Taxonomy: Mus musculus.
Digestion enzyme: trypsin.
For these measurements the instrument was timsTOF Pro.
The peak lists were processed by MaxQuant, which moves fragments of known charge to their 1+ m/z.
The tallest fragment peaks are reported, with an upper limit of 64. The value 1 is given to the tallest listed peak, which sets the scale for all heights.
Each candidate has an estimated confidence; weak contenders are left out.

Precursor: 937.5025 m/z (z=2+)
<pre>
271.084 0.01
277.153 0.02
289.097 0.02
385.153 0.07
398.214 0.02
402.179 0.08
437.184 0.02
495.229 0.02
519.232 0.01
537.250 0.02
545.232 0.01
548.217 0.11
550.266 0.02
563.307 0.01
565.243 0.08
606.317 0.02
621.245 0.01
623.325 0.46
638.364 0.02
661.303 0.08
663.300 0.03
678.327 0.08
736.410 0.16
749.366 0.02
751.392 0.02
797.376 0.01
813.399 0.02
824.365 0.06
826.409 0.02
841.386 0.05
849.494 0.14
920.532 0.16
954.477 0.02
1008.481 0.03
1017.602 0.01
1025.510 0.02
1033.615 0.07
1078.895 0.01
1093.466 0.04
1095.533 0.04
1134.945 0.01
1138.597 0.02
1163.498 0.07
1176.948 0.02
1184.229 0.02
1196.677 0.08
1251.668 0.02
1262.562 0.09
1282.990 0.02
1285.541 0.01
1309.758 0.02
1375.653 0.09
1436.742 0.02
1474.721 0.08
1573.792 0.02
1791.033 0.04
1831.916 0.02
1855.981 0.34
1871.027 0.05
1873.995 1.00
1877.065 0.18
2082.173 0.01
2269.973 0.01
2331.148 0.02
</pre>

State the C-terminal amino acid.
Lysine, written K.

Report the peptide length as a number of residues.
Its length is 15 residues.

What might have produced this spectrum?
QC[+57.0215]LYLYLALLPQNHK
Chance of being right: 99%
Close rivals: none in contention

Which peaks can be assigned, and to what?
1873.995 = parent, 623.325 = y5, 920.532 = y8, 736.410 = y6, 849.494 = y7, 548.217 = b4-NH3, 1196.677 = y10, 565.243 = b4, 661.303 = b5-NH3, 678.327 = b5, 402.179 = b3, 385.153 = b3-NH3, 1033.615 = y9, 824.365 = b6-NH3, 841.386 = b6, 1008.481 = b8-NH3, 437.184 = internal-C[+57.0215]LY, 550.266 = internal-C[+57.0215]LYL, 1309.758 = y11, 398.214 = y3, 1025.510 = b8, 813.399 = a6, 289.097 = b2, 277.153 = internal-LY, 1138.597 = b9, 954.477 = b7, 537.250 = a4, 1251.668 = b10, 271.084 = b2-H2O

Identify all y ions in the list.
y3, y5, y6, y7, y8, y9, y10 and y11.

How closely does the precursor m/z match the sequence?
The error is -0.8 ppm, given a calculated m/z of 937.5033.

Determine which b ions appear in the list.
b2, b3, b4, b5, b6, b7, b8, b9 and b10.

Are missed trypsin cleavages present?
The peptide contains none.